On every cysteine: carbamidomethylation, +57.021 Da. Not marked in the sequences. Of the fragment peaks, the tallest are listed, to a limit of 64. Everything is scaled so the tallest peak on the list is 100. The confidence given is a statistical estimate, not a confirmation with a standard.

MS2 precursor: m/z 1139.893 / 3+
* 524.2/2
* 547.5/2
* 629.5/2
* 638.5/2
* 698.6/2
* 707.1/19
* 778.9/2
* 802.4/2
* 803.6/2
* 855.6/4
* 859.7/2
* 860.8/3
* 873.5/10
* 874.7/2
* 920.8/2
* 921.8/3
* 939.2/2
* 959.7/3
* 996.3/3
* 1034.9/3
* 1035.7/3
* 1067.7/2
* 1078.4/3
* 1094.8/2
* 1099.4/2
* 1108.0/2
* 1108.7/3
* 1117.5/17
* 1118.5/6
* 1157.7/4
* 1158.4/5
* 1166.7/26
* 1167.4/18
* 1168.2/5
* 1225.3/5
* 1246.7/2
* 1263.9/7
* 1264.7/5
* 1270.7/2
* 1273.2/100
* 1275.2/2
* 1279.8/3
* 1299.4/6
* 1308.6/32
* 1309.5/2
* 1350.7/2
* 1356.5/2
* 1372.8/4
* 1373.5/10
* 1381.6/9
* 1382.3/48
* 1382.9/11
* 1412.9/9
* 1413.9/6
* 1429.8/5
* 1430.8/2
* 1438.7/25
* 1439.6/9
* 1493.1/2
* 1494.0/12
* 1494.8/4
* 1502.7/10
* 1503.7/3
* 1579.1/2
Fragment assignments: 1412.9 y12 | 1117.5 y19++ | 1167.4 y20++ +V | 1273.2 y22++ +PD | 1308.6 y23++ +A | 1382.3 y24++ +F | 1438.7 y25++ +I | 1502.7 y26++ +Q | 1078.4 y28+++ +EV | 802.4 b8 | 873.5 b9 +A | 1279.8 b24++ | 1429.8 y25-H2O++ | 1494.0 y26-H2O++ | 707.1 y12++ or y18-H2O+++ | 1373.5 y24-H2O++ or y24-NH3++ | 1413.9 y12 isotope
Call: GGAEVQIFAPDVPQ(deam)MHVIDHTKGEPSERESR (65%); something unlisted (35%)
Neutral mass: 3416.657 Da

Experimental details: Organism: Mus musculus. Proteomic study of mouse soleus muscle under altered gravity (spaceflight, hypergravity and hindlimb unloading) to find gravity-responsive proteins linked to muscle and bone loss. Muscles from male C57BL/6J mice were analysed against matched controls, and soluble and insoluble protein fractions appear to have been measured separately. Digestion protease: trypsin. The measurements used LTQ Orbitrap Elite as the mass spectrometer and CID for fragmentation. Fragment tolerance: 0.5 m/z.